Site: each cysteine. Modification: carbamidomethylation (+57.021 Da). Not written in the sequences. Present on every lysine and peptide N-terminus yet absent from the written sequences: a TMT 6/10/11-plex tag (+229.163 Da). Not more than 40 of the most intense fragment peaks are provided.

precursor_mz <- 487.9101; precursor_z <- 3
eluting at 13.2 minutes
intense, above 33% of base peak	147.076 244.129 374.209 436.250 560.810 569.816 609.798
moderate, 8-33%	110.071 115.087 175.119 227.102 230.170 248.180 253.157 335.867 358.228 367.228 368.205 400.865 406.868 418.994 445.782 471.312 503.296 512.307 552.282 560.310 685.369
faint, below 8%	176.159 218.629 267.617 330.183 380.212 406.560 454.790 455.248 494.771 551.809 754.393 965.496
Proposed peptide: HS(+79.97)PKDDPQ (99%)
Calculated monoisotopic mass: 1460.7067 Da; Share of listed intensity explained: 61%; Backbone bonds with an ion: 6 of 7
Explained peaks: {"110.071": "Imm-H", "147.076": "y1+", "218.629": "b2-H3PO4++", "227.102": "y2-NH3+", "230.170": "intact tag", "244.129": "y2+", "267.617": "b2++", "367.228": "b1+", "436.250": "b2-H3PO4+", "445.782": "b4-H3PO4++", "455.248": "prec-H3PO4+++", "494.771": "b4++", "503.296": "b5-H3PO4++", "552.282": "b5++", "560.810": "b6-H3PO4++", "609.798": "b6++", "685.369": "internal-PKDD"}

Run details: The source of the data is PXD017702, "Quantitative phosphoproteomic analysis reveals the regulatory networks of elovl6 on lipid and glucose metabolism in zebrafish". The sample comes from Danio rerio. The study asks how loss of the fatty acid elongase elovl6 rewires lipid and glucose metabolism in zebrafish liver. Livers of wild-type and elovl6 knockout fish (three fish pooled per sample, three samples per genotype) were analysed by transcriptomics, TMT proteomics and TMT phosphoproteomics. These runs are high-pH fractions of one TMT-labelled, phosphopeptide-enriched pool holding both genotypes. Liver lysis in 8 M urea, trypsin digestion, TMT labelling and pooling, high-pH reverse-phase fractionation into 6 fractions, IMAC phosphopeptide enrichment; nanoLC (EASY-nLC 1000) Q Exactive Plus DDA, HCD. Conditions of this sample: material: liver; extract: IMAC phosphopeptide enrichment; tmt mix: wild type and elovl6 knockout livers. Protease: trypsin. Instrument: Q Exactive Plus (fragmentation by HCD).